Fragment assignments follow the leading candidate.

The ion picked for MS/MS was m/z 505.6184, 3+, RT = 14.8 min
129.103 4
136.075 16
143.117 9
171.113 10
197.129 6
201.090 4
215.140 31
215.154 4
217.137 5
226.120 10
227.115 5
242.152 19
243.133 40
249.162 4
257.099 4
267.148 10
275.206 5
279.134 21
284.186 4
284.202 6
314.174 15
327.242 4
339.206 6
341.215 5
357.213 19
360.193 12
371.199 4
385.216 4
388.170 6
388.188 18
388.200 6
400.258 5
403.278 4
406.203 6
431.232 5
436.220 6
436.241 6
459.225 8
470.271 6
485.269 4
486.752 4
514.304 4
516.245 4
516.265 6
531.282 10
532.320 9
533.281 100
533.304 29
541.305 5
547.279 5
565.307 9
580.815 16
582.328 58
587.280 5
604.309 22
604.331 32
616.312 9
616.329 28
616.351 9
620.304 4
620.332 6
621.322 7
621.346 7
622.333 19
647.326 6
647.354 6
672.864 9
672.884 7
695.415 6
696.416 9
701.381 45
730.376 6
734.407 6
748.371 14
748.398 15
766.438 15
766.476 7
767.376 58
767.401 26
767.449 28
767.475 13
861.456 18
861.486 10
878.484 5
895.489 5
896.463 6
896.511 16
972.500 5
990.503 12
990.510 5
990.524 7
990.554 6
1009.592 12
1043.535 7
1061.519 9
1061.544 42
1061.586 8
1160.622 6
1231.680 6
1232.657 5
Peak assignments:
  275.206 y2 +KK
  647.326 y5 +DEQ
  748.371 y6 +T
  861.456 y7 +L
  431.232 y7 2+
  990.510 y8 +E
  1061.544 y9 +A
  531.282 y9 2+
  1160.622 y10 +V
  580.815 y10 2+
  616.329 y11 2+ +A
  672.864 y12 2+ +I
  701.381 y13 2+ +G
  171.113 b2 +LG
  284.202 b3 +I
  767.475 b8
  129.103 y1-H2O
  514.304 y4-H2O
  730.376 y6-H2O
  972.500 y8-H2O
  486.752 y8-H2O 2+
  1043.535 y9-H2O
  143.117 a2
  341.215 int(GIAV)
Suggested sequence: LGIAVAELTDEQKK
Confidence: near certain, 99%
Mods: none; Precursor mass error: -1.2 ppm; Matched intensity: 23%; Measured neutral mass: 1513.833 Da; Residues the ladder does not order: D10-Q12

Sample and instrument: Digestion of the proteins employed trypsin. The spectra were recorded on Q Exactive HF.